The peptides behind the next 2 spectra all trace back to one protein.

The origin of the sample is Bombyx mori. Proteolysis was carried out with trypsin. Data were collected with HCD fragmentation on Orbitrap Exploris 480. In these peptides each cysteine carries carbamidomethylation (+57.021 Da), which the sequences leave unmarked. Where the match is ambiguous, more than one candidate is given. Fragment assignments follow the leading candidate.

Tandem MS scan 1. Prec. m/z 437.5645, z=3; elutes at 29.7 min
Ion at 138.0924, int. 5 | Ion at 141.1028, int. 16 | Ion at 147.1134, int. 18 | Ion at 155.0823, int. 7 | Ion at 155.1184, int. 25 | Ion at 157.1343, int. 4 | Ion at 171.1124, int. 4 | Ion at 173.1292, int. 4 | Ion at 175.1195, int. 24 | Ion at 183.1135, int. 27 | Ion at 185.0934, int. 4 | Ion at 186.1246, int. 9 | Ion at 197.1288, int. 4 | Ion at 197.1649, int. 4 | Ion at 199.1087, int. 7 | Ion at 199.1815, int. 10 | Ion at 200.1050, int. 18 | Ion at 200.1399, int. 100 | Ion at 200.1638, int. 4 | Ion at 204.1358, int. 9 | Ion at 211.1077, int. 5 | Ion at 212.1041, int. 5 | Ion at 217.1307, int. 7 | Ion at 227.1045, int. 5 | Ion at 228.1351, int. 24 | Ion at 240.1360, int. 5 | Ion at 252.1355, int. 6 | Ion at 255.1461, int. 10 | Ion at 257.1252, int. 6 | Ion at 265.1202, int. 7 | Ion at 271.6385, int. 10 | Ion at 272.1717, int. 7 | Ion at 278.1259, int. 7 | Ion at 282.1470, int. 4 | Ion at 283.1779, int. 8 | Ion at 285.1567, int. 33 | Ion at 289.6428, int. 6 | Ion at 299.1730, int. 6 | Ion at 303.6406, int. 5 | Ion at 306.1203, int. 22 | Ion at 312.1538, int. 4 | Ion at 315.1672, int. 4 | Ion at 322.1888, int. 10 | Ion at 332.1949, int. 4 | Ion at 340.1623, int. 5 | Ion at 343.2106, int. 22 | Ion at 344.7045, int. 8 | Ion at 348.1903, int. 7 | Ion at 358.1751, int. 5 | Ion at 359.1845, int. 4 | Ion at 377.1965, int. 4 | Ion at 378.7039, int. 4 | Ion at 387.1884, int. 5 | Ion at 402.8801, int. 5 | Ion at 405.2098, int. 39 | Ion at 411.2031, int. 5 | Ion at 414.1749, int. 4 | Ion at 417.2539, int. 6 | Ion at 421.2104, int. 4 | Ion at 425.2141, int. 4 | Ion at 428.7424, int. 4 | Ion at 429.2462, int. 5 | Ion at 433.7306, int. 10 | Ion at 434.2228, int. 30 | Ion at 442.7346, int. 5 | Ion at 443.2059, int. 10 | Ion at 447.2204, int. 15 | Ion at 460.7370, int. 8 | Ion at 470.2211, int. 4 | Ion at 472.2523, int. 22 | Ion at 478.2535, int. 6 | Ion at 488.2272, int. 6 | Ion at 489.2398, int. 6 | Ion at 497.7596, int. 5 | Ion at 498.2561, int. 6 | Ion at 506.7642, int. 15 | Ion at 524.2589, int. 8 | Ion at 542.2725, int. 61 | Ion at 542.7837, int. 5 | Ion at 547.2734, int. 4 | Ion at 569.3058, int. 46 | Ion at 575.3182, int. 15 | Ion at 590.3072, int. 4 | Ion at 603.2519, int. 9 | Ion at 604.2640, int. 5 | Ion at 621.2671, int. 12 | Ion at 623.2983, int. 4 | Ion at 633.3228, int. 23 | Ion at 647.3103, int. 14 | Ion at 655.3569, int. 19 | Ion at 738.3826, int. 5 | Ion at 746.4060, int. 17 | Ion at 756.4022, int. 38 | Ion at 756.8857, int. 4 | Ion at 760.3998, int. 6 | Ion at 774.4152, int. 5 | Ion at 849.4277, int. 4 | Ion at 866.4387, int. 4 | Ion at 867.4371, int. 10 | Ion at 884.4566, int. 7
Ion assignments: [(147.1134, "y(1)"), (348.1903, "y(4)"), (405.2098, "y(5)"), (542.2725, "y(6)"), (271.6385, "y(6)++"), (655.3569, "y(7)"), (756.4022, "y(8)"), (378.7039, "y(8)++"), (884.4566, "y(9)"), (442.7346, "y(9)++"), (478.2535, "y(10)++"), (506.7642, "y(11)++"), (228.1351, "b(2)"), (299.1730, "b(3)"), (524.2589, "y(6)-H2O"), (867.4371, "y(9)-NH3"), (433.7306, "y(9)-H2O++"), (434.2228, "y(9)-NH3++"), (497.7596, "y(11)-H2O++"), (498.2561, "y(11)-NH3++"), (590.3072, "y(13)-NH3++"), (211.1077, "b(2)-NH3"), (282.1470, "b(3)-NH3"), (200.1399, "a(2)"), (200.1050, "internal AGA"), (257.1252, "internal GAQ"), (358.1751, "internal GAQT")]
Proposed peptide: NLAGAQTIHGGGSK (0.99)

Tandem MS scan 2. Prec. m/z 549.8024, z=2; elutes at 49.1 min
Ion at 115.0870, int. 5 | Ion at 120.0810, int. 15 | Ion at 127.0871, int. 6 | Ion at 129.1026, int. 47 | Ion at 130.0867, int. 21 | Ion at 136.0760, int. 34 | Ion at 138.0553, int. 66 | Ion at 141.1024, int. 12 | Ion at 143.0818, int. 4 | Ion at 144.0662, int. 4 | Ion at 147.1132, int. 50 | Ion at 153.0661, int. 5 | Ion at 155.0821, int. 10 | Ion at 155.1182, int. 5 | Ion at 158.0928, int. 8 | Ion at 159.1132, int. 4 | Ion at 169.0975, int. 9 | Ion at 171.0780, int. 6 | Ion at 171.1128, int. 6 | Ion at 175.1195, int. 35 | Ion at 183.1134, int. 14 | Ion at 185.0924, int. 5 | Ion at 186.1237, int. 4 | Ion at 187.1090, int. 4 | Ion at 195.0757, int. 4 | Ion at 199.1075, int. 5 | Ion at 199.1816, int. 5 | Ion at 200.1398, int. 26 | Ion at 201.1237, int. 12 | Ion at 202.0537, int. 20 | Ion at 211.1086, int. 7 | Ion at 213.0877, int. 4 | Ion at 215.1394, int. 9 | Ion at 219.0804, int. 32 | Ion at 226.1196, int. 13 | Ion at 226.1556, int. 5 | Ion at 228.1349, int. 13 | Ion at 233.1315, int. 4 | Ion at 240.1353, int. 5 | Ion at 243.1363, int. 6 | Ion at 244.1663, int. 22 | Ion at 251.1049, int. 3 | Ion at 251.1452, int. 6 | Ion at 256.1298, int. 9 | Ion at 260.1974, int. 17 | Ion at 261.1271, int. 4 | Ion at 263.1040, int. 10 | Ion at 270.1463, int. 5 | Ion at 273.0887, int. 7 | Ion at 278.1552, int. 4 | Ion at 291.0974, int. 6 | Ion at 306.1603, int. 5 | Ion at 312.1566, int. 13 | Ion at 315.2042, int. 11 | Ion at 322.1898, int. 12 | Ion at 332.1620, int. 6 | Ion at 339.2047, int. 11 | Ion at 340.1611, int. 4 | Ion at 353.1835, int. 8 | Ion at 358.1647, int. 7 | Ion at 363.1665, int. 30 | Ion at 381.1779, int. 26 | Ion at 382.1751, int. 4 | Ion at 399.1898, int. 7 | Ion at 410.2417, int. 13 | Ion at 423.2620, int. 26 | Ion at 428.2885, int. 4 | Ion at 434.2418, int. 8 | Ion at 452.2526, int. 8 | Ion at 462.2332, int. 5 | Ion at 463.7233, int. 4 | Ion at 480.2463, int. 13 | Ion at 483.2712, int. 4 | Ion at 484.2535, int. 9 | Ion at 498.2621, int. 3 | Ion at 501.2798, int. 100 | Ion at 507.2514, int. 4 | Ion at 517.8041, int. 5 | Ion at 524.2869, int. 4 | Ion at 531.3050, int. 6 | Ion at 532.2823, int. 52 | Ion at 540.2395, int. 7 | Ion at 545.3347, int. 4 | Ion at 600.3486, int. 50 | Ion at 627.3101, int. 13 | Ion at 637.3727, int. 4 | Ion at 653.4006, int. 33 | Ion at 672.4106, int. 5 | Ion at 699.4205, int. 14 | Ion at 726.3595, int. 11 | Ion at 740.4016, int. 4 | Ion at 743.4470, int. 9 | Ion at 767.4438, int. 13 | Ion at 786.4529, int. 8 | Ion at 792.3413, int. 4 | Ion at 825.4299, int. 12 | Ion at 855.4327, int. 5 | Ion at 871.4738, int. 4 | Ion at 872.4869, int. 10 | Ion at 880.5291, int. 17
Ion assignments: [(147.1132, "y(1)"), (244.1663, "y(2)"), (315.2042, "y(3)"), (428.2885, "y(4)"), (653.4006, "y(6)"), (767.4438, "y(7)"), (880.5291, "y(8)"), (219.0804, "b(2)"), (332.1620, "b(3)"), (129.1026, "y(1)-H2O"), (130.0867, "y(1)-NH3"), (226.1556, "y(2)-H2O"), (155.0821, "b(2)-CH4SO"), (517.8041, "parent-CH4SO++")]
Proposed peptide: AM[+15.9949]LNPQIAPK (0.99)

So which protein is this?
Choline/carnitine acyltransferase domain-containing protein (A0A8R2ASD8).

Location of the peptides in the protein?
NLAGAQTIHGGGSK (387-400), AMLNPQIAPK (566-575).

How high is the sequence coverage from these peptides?
Coverage = 24/711 residues = 3%.